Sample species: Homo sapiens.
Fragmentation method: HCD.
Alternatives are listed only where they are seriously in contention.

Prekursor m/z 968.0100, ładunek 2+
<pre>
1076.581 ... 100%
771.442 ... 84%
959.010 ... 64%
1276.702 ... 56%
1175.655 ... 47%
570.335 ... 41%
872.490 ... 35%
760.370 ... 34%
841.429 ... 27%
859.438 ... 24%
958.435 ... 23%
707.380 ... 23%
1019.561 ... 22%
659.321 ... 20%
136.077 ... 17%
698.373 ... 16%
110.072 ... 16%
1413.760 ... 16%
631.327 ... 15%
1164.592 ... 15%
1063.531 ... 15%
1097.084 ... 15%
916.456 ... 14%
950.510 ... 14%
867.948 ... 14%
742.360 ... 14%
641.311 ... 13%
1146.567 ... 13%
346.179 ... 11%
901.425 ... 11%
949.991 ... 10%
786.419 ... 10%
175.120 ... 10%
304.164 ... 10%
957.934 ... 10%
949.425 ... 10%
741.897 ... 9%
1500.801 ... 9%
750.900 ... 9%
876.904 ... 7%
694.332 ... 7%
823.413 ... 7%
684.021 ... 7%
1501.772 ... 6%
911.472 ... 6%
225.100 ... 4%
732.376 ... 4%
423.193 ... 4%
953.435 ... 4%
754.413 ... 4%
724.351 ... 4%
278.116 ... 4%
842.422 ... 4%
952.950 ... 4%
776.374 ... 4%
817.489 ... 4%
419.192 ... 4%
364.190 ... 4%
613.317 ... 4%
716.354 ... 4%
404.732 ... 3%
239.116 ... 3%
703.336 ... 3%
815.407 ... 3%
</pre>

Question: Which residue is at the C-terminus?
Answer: Arginine, symbol R.

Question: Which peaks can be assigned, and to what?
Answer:
y1 +R 175.120
y7 771.442
y8 +T 872.490
y9 +F 1019.561
y10 +G 1076.581
y11 +V 1175.655
y12 +T 1276.702
y13 +H 1413.760
y13^2 707.380
y14 +S 1500.801
y14^2 750.900
y15^2 +A 786.419
y16^2 +Y 867.948
y17^2 +S 911.472
b3 +LSY 364.190
b6 +ASH 659.321
b7 +T 760.370
b8 +V 859.438
b9 +G 916.456
b10 +F 1063.531
y7-NH3 754.413
y13-H2O^2 698.373
y14-H2O^2 741.897
b3-H2O 346.179
b6-H2O 641.311
b7-H2O 742.360
b8-H2O 841.429
b11-H2O 1146.567
a6 631.327
a7 732.376
precursor-H2O^2 959.010
internal SH 225.100
internal HT 239.116
imm H 110.072
imm Y 136.077

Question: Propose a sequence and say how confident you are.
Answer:
- LSYASHTVGFTPPTSLTR - 0.99

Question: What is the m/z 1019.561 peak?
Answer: m/z 1019.561: y9, the last 9 residues (FTPPTSLTR), charge 1+.

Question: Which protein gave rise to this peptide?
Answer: Coiled-coil domain-containing protein 6 (CCDC6, Q16204), residues 370 to 387.

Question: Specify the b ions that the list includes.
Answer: b3, b6, b7, b8, b9 and b10.

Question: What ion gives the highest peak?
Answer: m/z 1076.581 is due to y10, that is, the last 10 residues (GFTPPTSLTR), charge 1+.